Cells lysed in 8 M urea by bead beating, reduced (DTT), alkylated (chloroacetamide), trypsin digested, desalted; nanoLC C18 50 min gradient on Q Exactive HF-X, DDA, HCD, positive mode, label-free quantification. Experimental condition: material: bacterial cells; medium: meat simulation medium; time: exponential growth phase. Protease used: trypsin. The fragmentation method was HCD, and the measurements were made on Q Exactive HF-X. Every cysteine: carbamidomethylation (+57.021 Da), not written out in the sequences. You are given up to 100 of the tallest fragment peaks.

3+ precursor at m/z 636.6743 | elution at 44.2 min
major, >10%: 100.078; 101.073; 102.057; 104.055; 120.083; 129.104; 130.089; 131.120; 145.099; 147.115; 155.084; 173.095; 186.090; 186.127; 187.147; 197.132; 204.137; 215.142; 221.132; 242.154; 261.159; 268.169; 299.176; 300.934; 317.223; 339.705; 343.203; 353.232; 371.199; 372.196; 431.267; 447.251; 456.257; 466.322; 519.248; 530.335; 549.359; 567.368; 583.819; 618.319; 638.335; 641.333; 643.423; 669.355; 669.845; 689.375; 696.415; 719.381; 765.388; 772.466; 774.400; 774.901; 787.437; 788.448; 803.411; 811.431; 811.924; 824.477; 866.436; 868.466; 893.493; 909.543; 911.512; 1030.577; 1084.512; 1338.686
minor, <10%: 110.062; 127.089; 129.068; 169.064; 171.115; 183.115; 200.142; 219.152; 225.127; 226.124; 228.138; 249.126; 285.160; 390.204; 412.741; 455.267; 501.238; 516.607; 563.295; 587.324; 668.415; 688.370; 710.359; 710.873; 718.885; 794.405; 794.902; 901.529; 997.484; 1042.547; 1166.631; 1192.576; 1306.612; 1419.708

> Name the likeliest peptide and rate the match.
ATIGQVGN(deam)EQHELVNIGK
Confidence: confident
Also possible: n/a

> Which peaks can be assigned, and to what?
- 811.92: y(15)(2+)
- 669.85: y(12)(2+)
- 719.38: y(13)(2+)
- 204.14: y(2)
- 173.10: b(2)
- 268.17: b(3)-H2O
- 145.10: a(2)
- 431.27: y(4)
- 129.10: y(1)-H2O
- 299.18: internal-IGQ
- 101.07: imm. Q
- 868.47: y(16)(2+)
- 774.90: y(14)-NH3(2+)
- 147.12: y(1)
- 317.22: y(3)
- 803.41: y(15)-NH3(2+)
- 641.33: y(11)(2+)
- 1338.69: y(12)
- 155.08: b(2)-H2O
- 774.40: y(14)-H2O(2+)
- 130.09: y(1)-NH3
- 530.34: y(5)
- 343.20: b(4)
- 583.82: y(10)(2+)
- 186.13: y(2)-H2O
- 772.47: y(7)
- 102.06: imm. E
- 643.42: y(6)
- 285.16: internal-GQV
- 455.27: y(8)(2+)
- 710.87: y(13)-NH3(2+)
- 1166.63: y(10)

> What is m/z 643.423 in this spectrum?
That's y(6) at m/z 643.423, in other words the last 6 residues (LVNIGK), charge 1+.

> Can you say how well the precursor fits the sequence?
Error in ppm: +13.7 (calculated m/z 636.6656).

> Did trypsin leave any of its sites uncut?
None present.